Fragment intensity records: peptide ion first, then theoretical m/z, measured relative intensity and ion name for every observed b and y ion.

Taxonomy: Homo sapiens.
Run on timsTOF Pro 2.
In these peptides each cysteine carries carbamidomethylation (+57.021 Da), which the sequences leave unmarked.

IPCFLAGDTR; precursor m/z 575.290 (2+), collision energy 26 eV
518.24|49 [b4]
519.25|100 [y5]
632.34|50 [y6]
702.36|29 [b6]
779.40|49 [y7]
939.44|46 [y8]

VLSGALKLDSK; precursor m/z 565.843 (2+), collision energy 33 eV
428.25|57 [b5]
462.26|100 [y4]
590.35|86 [y5]
703.43|59 [y6]
831.49|64 [y8]
897.54|58 [b9]
918.53|75 [y9]
984.57|57 [b10]
1031.61|36 [y10]

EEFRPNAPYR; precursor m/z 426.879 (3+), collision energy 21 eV
338.18|43 [y2]
435.24|100 [y3]
437.24|40 [y7++]
506.27|26 [y4]
510.77|66 [y8++]
575.29|52 [y9++]
620.32|10 [y5]
717.37|35 [y6]
773.36|21 [b6]

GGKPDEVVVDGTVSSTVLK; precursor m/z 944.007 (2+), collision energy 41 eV
243.15|67 [b3]
359.27|54 [y3]
460.31|100 [y4]
683.34|21 [b7]
782.40|57 [b8]
881.47|46 [b9]
891.51|52 [y9]
996.50|52 [b10]
1006.54|77 [y10]
1303.75|49 [y13]

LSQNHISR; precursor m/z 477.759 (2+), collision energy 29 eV
262.15|90 [y2]
329.18|79 [b3]
375.24|21 [y3]
512.29|100 [y4]
580.28|59 [b5]
626.34|95 [y5]
693.37|71 [b6]
754.40|86 [y6]
841.43|76 [y7]

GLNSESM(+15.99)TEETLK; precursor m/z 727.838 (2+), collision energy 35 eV
260.20|100 [y2]
285.16|76 [b3]
361.24|83 [y3]
372.19|45 [b4]
490.29|99 [y4]
619.33|50 [y5]
720.38|75 [y6]
867.41|31 [y7]
954.44|81 [y8]
965.39|15 [b9]
1083.49|45 [y9]
1094.43|62 [b10]
1170.52|69 [y10]
1195.48|63 [b11]
1284.56|51 [y11]

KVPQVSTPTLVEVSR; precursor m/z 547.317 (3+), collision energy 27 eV
361.22|52 [y3]
450.76|100 [y8++]
453.28|45 [b4]
469.77|69 [b9++]
490.26|98 [y4]
501.28|40 [y9++]
552.35|43 [b5]
589.33|95 [y5]
639.38|23 [b6]
702.41|52 [y6]
706.89|67 [y13++]
740.43|73 [b7]
803.46|49 [y7]
900.51|56 [y8]
938.53|80 [b9]
1001.56|33 [y9]
1051.61|68 [b10]
1088.59|18 [y10]

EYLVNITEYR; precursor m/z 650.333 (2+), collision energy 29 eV
293.11|30 [b2]
338.18|42 [y2]
406.20|24 [b3]
467.22|21 [y3]
505.27|36 [b4]
568.27|29 [y4]
619.31|25 [b5]
681.36|71 [y5]
732.39|19 [b6]
795.40|100 [y6]
833.44|20 [b7]
894.47|53 [y7]
1007.55|33 [y8]

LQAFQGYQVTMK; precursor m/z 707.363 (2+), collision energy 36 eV
242.15|55 [b2]
313.19|100 [b3]
460.26|51 [b4]
478.27|5 [y4]
606.33|55 [y5]
645.34|26 [b6]
769.39|45 [y6]
826.41|36 [y7]
954.47|55 [y8]
1035.53|29 [b9]
1101.54|32 [y9]
1136.57|33 [b10]
1172.58|36 [y10]

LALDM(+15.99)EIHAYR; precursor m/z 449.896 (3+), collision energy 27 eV
409.22|88 [y3]
468.22|87 [y7++]
525.74|100 [y8++]
546.28|73 [y4]
582.28|72 [y9++]
617.80|62 [y10++]
659.36|42 [y5]
788.40|51 [y6]
935.44|62 [y7]
1050.47|27 [y8]

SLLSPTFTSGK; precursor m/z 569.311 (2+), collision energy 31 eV
201.12|69 [b2]
291.17|27 [y3]
314.21|23 [b3]
392.21|29 [y4]
539.28|22 [y5]
640.33|21 [y6]
737.38|100 [y7]
824.41|87 [y8]
937.50|40 [y9]

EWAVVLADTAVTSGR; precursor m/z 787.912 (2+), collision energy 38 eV
316.13|61 [b2]
387.17|100 [b3]
420.22|59 [y4]
486.23|64 [b4]
519.29|56 [y5]
585.30|55 [b5]
590.33|56 [y6]
691.37|54 [y7]
698.39|48 [b6]
769.42|61 [b7]
806.40|82 [y8]
877.44|80 [y9]
990.52|55 [y10]
1089.59|90 [y11]
1188.66|37 [y12]
1259.70|49 [y13]

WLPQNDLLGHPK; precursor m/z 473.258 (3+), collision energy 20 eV
300.17|29 [b2]
381.22|13 [y3]
438.25|23 [y4]
511.27|17 [y9++]
551.33|27 [y5]
559.80|100 [y10++]
616.34|25 [y11++]
639.32|22 [b5]
664.41|22 [y6]
754.35|25 [b6]
867.44|17 [b7]
893.48|23 [y8]
1021.54|30 [y9]